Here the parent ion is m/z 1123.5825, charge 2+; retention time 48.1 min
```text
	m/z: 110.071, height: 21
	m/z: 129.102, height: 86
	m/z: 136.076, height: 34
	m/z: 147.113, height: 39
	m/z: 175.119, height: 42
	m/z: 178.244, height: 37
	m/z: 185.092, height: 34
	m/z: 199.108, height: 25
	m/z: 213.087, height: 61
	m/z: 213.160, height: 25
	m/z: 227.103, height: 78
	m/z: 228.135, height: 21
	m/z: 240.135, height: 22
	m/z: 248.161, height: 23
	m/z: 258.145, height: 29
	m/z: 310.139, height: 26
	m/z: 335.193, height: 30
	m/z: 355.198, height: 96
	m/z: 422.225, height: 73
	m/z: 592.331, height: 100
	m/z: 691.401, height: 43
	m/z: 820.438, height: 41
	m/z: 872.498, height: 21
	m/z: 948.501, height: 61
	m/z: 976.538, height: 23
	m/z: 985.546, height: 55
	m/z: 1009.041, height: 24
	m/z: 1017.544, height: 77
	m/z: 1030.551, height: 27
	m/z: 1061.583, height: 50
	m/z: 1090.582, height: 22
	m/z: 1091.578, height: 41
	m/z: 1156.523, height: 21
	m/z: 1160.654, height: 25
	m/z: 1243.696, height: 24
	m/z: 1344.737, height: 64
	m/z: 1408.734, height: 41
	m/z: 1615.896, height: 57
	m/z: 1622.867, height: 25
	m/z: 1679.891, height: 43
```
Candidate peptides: {"(+26)-ADPEKGTLTM(ox)VIQEVGLSSTK": 0.80}
Measured neutral mass: 2245.150 Da
Explained peaks:
- 592.331: y6
- 355.198: internal-PEK
- 129.102: y1-H2O
- 227.103: internal-PE
- 1017.544: y19²⁺
- 422.225: y4
- 1344.737: y13-CH4SO
- 948.501: y9
- 213.087: b2
- 1615.896: y16-CH4SO
- 985.546: y19-CH4SO²⁺
- 1061.583: y10
- 1679.891: y16
- 691.401: y7
- 1408.734: y13
- 820.438: y8
- 1091.578: precursor-CH4SO²⁺
- 147.113: y1
- 185.092: a2
- 335.193: y3
- 258.145: internal-EK
- 310.139: b3
- 213.160: internal-VI
- 199.108: internal-PE-CO
- 1622.867: y15
- 1160.654: y11
- 1243.696: y12-CH4SO
- 248.161: y2
- 240.135: internal-EK-H2O

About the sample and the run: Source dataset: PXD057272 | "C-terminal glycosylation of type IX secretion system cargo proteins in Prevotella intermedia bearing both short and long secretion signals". Origin (species): Prevotella intermedia ATCC 25611 = DSM 20706. Conditions of this sample: strain: ATCC 25611; medium: brain-heart infusion and tryptic soy broth with hemin, vitamin K and cysteine; time: 24 h growth. The peptides come from proteins digested with trypsin. Spectra were acquired on Orbitrap Fusion Lumos.